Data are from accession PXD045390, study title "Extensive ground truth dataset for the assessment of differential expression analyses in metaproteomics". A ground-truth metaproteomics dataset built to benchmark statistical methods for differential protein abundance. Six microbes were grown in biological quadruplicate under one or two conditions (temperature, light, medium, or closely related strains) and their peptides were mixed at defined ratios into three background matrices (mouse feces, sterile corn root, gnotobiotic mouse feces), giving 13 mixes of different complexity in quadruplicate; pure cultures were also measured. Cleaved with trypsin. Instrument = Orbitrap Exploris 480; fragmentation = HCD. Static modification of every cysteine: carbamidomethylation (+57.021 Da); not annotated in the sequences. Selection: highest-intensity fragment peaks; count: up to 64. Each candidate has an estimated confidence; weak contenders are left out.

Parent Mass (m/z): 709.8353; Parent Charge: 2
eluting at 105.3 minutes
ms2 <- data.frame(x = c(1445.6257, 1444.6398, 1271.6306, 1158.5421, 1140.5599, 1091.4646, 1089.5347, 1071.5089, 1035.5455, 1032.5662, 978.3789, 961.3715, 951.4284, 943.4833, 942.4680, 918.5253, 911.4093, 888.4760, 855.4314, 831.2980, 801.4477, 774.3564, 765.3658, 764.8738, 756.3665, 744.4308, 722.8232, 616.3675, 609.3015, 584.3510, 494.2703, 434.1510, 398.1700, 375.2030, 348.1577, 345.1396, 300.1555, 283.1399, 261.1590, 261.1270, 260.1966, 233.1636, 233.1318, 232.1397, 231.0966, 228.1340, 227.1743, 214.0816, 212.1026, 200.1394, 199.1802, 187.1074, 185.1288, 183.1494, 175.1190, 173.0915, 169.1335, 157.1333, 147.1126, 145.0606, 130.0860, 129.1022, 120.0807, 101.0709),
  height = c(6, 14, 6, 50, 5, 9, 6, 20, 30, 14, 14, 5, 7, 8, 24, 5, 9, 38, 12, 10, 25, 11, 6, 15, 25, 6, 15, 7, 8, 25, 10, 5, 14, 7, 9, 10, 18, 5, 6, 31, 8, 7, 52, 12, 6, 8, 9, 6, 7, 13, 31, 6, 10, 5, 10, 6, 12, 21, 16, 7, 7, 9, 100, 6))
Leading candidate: M(+15.99)LSESVFDAFTR
Certainty: 99%
Elemental formula: C62H95N15O21S
Intensity explained: 39%
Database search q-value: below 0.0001
Order not fixed by the main ion series: A9-T11
Fragment annotation: imm F (120.0807); y1 (175.1190); a2 (233.1318); b2 (261.1270); b3 (348.1577); y4 (494.2703); y5 (609.3015); y6 (756.3665); y7 (855.4314); y8 (942.4680); y9 (1071.5089); y10 (1158.5421); y11 (1271.6306)
Probably co-isolated: GSSSDPNADFLFSGQQEVLK (3+, m/z 709.34): b2 (145.0606); y1 (147.1126); y2 (260.1966); b5 (434.1510); y5 (616.3675); y7 (801.4477); y8 (888.4760); b10 (978.3789); y9 (1035.5455); b11 (1091.4646)